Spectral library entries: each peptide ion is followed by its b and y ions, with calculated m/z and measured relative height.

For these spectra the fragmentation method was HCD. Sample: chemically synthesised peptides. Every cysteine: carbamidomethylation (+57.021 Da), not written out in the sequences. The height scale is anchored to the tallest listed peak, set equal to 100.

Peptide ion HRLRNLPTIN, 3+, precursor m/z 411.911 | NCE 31
133.061   66 <y1>,
246.145   2 <y2>,
282.180   1 <b4++>,
294.167   1 <b2>,
339.201   8 <b5++>,
395.743   26 <b6++>,
444.270   6 <b7++>,
494.794   100 <b8++>,
551.336   14 <b9++>,
988.580   2 <b8>

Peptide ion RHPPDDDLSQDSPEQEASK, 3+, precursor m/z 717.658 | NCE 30
147.113   8 <y1>,
234.145   10 <y2>,
294.167   34 <b2>,
302.154   3 <b5++>,
305.182   4 <y3>,
359.667   5 <b6++>,
394.693   14 <y7++>,
417.180   49 <b7++>,
434.225   5 <y4>,
438.209   4 <y8++>,
473.723   17 <b8++>,
517.239   16 <b9++>,
559.752   2 <y10++>,
562.283   7 <y5>,
581.268   10 <b10++>,
603.300   6 <b5>,
638.781   28 <b11++>,
682.297   15 <b12++>,
691.326   4 <y6>,
718.327   100 <b6>,
788.378   33 <y7>,
833.354   23 <b7>,
859.374   4 <b15++>,
875.411   23 <y8>,
929.403   12 <y17++>,
946.438   17 <b8>,
990.437   28 <y9>,
1033.470   8 <b9>,
1118.496   8 <y10>,
1205.528   10 <y11>

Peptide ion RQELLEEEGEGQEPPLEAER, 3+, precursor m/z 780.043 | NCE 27
175.119   3 <y1>,
285.167   1 <b2>,
304.162   2 <y2>,
357.693   6 <y6++>,
375.199   8 <y3>,
385.214   1 <b6++>,
406.219   73 <y7++>,
414.210   3 <b3>,
449.735   2 <b7++>,
470.740   1 <y8++>,
504.241   5 <y4>,
514.256   2 <b8++>,
527.294   8 <b4>,
534.770   1 <y9++>,
542.767   4 <b9++>,
563.280   1 <y10++>,
607.288   6 <b10++>,
617.325   2 <y5>,
627.802   1 <y11++>,
635.799   4 <b11++>,
640.378   18 <b5>,
656.312   1 <y12++>,
699.828   3 <b12++>,
714.378   12 <y6>,
720.834   1 <y13++>,
764.350   17 <b13++>,
769.420   17 <b6>,
785.355   1 <y14++>,
811.431   100 <y7>,
812.876   1 <b14++>,
861.402   1 <b15++>,
898.463   13 <b7>,
917.945   1 <b16++>,
940.473   18 <y8>,
1027.505   15 <b8>,
1068.532   4 <y9>,
1084.527   8 <b9>,
1125.553   7 <y10>,
1213.570   14 <b10>,
1254.596   1 <y11>,
1270.591   6 <b11>,
1311.618   1 <y12>,
1398.650   4 <b12>,
1440.660   1 <y13>,
1527.692   13 <b13>

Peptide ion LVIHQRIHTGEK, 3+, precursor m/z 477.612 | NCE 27
147.113   5 <y1>,
213.160   18 <b2>,
326.244   1 <b3>,
333.177   1 <y3>,
434.225   3 <y4>,
463.303   2 <b4>,
484.767   11 <y8++>,
499.306   1 <b8++>,
553.297   38 <y9++>,
571.283   2 <y5>,
578.341   1 <b10++>,
609.839   100 <y10++>,
642.862   11 <b11++>,
659.373   23 <y11++>,
684.367   1 <y6>,
860.547   1 <b7>,
968.527   2 <y8>

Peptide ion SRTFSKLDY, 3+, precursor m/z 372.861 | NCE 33
182.081   100 <y1>,
244.140   43 <b2>,
297.108   7 <y2>,
345.188   37 <b3>,
410.737   16 <b7++>,
468.251   15 <b8++>,
492.257   6 <b4>,
538.287   11 <y4>,
579.289   22 <b5>,
625.319   9 <y5>,
707.383   26 <b6>